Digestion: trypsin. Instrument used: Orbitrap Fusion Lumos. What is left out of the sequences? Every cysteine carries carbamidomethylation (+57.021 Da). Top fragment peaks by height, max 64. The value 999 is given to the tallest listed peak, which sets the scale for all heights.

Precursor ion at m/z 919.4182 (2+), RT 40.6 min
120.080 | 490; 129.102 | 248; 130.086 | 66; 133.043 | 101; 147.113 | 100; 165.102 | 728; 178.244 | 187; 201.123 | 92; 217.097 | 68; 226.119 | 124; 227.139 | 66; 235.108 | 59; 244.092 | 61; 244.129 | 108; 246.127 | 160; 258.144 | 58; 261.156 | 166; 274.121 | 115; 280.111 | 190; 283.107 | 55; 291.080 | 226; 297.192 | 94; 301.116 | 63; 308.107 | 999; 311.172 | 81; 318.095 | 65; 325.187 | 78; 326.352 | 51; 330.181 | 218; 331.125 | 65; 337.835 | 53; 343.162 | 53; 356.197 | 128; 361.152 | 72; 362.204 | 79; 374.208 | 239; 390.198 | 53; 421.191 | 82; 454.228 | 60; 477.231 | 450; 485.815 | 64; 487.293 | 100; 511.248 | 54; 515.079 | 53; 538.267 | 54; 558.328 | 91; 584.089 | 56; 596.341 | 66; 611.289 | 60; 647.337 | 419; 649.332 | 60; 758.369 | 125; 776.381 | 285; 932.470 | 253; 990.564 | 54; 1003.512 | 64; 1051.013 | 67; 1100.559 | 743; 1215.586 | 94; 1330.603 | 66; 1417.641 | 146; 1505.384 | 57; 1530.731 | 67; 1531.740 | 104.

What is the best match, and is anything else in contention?
  FCLSDDPAGVEGISENK [almost certain, 99%]

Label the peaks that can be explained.
y(1) = 147.11, y(2) = 261.16, y(3) = 390.20, y(4) = 477.23, y(6) = 647.34, y(7) = 776.38, y(9) = 932.47, y(10) = 1003.51, y(11) = 1100.56, y(12) = 1215.59, y(13) = 1330.60, y(14) = 1417.64, y(15) = 1530.73, b(2) = 308.11, b(3) = 421.19, y(1)-H2O = 129.10, y(1)-NH3 = 130.09, y(2)-NH3 = 244.13, y(7)-H2O = 758.37, a(2) = 280.11, internal LS = 201.12, internal PAG = 226.12, internal EN = 244.09, internal CL-CO = 246.13, internal GIS = 258.14, internal CL = 274.12, internal SDD = 318.10, internal PAGV = 325.19, internal SEN = 331.13, internal GVEG = 343.16, internal CLS = 361.15, internal PAGVE = 454.23, internal PAGVEG = 511.25, imm F = 120.08, imm C(cam) = 133.04, y(15) isotope = 1531.74